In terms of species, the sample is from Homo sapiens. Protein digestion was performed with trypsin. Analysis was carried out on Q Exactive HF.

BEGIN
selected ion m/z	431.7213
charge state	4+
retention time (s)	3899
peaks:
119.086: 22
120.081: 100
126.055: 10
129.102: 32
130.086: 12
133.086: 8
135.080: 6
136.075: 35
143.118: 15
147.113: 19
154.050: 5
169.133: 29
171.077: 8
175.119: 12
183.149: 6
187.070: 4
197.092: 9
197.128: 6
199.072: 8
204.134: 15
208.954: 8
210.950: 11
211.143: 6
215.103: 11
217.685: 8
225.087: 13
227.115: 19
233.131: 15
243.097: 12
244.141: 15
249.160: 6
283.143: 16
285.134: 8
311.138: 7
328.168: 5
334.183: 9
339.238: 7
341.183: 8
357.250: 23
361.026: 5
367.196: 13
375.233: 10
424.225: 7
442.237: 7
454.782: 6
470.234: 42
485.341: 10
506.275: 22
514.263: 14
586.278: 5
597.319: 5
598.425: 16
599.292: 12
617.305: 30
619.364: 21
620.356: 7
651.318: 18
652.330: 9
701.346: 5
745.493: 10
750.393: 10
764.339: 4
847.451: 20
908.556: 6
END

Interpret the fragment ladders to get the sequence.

Charge 4+ and m/z 431.7213 put the neutral mass of the precursor at 1722.856 Da.

y series read C-terminus first; origin at water plus a proton (19.018):
y1 147.113: +128.095 = K
y2 204.134: +57.021 = G
y3 367.196: +163.062 = Y
y4 514.263: +147.067 = F
y5 651.318: +137.055 = H
y6 750.393: +99.075 = V
y7 847.451: +97.058 = P
Remaining mass between the last y ion and MH+: 876.41 = an unassigned stretch

Take a proton (1.007) as the start and read the b series from the N-terminus:
b2 244.141: +243.134 = a mass that would fit D + K, or R + S
b4 470.234: +226.093 = a mass that would fit E + P
b5 617.305: +147.071 = F
b6 764.339: +147.034 = M(+15.99)

Given the precursor mass, the b ion at 764.339 and the y ion at 847.451 break bonds that are 113.08 apart: L/I

So far the sequence reads (243.134 Da)(226.093 Da)FM(ox)LPVHFYGK, with masses in place of the unread parts. L is written for L/I.

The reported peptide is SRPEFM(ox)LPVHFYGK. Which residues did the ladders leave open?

- SR: calculated 243.133, observed 243.134
- PE: calculated 226.095, observed 226.093
Whole peptide: calculated 1722.855 Da, measured 1722.856.

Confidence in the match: confident
Peak labels: 120.081 [imm. F]; 470.234 [b4]; 136.075 [imm. Y]; 129.102 [y1-H2O]; 617.305 [b5]; 169.133 [int(PV-CO)]; 847.451 [y7]; 227.115 [b2-NH3]; 147.113 [y1]; 651.318 [y5]; 283.143 [int(FY-CO)]; 204.134 [y2]; 244.141 [b2]; 514.263 [y4]; 367.196 [y3]; 599.292 [b5-H2O]; 130.086 [y1-NH3]; 750.393 [y6]; 285.134 [int(HF)]; 311.138 [int(FY)]; 424.225 [y7++]; 183.149 [int(LP-CO)]; 211.143 [int(LP)]; 197.128 [int(PV)]; 764.339 [b6]